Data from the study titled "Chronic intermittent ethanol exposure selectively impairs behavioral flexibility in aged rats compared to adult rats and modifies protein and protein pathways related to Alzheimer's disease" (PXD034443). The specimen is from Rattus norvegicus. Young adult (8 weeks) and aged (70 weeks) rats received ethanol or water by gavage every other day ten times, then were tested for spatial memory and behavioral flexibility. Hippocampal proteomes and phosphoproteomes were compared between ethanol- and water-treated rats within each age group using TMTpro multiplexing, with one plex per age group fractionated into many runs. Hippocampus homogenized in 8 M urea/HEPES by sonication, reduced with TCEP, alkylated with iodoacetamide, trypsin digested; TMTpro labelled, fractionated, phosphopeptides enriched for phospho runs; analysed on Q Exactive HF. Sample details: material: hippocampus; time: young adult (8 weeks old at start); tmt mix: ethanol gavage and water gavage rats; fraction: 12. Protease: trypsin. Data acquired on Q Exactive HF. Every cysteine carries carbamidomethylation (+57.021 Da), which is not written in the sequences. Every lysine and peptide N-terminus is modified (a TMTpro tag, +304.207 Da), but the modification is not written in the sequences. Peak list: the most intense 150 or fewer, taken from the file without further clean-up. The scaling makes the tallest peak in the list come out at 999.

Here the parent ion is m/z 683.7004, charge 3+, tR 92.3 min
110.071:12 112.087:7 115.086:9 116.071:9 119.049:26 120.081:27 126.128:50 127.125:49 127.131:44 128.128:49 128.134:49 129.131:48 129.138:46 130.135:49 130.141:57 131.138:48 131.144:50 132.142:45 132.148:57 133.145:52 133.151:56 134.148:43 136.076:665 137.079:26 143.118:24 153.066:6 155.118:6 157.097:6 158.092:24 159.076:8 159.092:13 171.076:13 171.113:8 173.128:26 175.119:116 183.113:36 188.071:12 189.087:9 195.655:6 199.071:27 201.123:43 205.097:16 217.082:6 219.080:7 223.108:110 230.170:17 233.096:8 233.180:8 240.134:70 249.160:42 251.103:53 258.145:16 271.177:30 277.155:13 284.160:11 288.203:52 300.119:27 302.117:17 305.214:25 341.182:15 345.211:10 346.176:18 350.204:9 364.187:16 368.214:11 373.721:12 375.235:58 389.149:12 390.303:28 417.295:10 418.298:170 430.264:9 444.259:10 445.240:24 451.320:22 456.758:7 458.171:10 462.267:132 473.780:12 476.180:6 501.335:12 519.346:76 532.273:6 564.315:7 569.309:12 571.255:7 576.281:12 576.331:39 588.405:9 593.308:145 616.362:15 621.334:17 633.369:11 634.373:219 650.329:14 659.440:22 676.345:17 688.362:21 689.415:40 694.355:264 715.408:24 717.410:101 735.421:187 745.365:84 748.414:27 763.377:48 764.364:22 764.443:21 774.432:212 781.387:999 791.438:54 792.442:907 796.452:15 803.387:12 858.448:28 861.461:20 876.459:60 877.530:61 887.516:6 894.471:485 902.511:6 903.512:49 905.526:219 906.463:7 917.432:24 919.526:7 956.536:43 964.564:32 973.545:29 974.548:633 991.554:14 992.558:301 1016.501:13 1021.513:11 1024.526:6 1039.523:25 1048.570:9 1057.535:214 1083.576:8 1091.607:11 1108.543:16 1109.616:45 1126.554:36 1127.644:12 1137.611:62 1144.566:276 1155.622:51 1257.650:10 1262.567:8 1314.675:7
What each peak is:
m/z 175.119: y1+ +R
m/z 288.203: y2+ +L
m/z 375.235: y3+ +S
m/z 462.267: y4+ +S
m/z 593.308: y5+ +M
m/z 694.355: y6+ +T
m/z 781.387: y7+ +S
m/z 894.471: y8+ +L
m/z 1057.535: y9+ +Y
m/z 1144.566: y10+ +S
m/z 1257.650: y11+ +L
m/z 1314.675: y12+ +G
m/z 418.298: b1+ +I
m/z 519.346: b2+ +T
m/z 634.373: b3+ +D
m/z 735.421: b4+ +T
m/z 792.442: b5+ +G
m/z 905.526: b6+ +L
m/z 992.558: b7+ +S
m/z 1155.622: b8+ +Y
m/z 158.092: y1-NH3+
m/z 271.177: y2-NH3+
m/z 444.259: y4-H2O+
m/z 445.240: y4-NH3+
m/z 576.281: y5-NH3+
m/z 676.345: y6-H2O+
m/z 763.377: y7-H2O+
m/z 764.364: y7-NH3+
m/z 876.459: y8-H2O+
m/z 1039.523: y9-H2O+
m/z 1126.554: y10-H2O+
m/z 501.335: b2-H2O+
m/z 616.362: b3-H2O+
m/z 717.410: b4-H2O+
m/z 774.432: b5-H2O+
m/z 887.516: b6-H2O+
m/z 974.548: b7-H2O+
m/z 1137.611: b8-H2O+
m/z 390.303: a1+
m/z 764.443: a5+
m/z 877.530: a6+
m/z 964.564: a7+
m/z 143.118: int(GL-CO)
m/z 159.076: int(TG)
m/z 171.076: int(ST-H2O)
m/z 171.113: int(GL)
m/z 173.128: int(LS-CO)
m/z 183.113: int(LS-H2O)
m/z 189.087: int(ST)
m/z 199.071: int(TD-H2O)
m/z 201.123: int(LS)
m/z 217.082: int(TD)
m/z 219.080: int(MS)
m/z 223.108: int(SY-CO)
m/z 233.096: int(TM)
m/z 240.134: int(GLS-H2O)
m/z 249.160: int(YL-CO)
m/z 251.103: int(SY)
m/z 258.145: int(GLS)
m/z 277.155: int(YL)
m/z 346.176: int(LSY-H2O)
m/z 364.187: int(LSY)
m/z 112.087: imm R-NH3
m/z 136.076: imm Y
m/z 305.214: tag ion
m/z 126.128: reporter
m/z 127.125: reporter
m/z 127.131: reporter
m/z 128.128: reporter
m/z 128.134: reporter
m/z 129.131: reporter
m/z 129.138: reporter
m/z 130.135: reporter
m/z 130.141: reporter
m/z 131.138: reporter
m/z 131.144: reporter
m/z 132.142: reporter
m/z 132.148: reporter
m/z 133.145: reporter
m/z 133.151: reporter
m/z 134.148: reporter
m/z 137.079: imm Y M+1
Rank 1: ITDTGLSYLSTMSSLR
Probability: 99%
Not ruled out: none
Mods: only the fixed ones | Molecular formula: C82[13C]7H150N20[15N]2O30S | Mass error: +0.5 ppm | Explained intensity: 88% | Protein: F-box/LRR-repeat protein 16 (Fbxl16, Q5MJ12) | Residues: 385-400 | Protein's organism: Rattus norvegicus | Measured neutral mass: 2048.079 Da | Order not fixed by the main ion series: none
Probable co-eluting peptide: EAALVDMVNDGVEDLR [z=3] - y4+ 532.273, b3+ 576.331, y6+ 688.362, b4+ 689.415, y7+ 803.387, b6+ 903.512, y8+ 917.432, y9+ 1016.501, y11+ 1262.567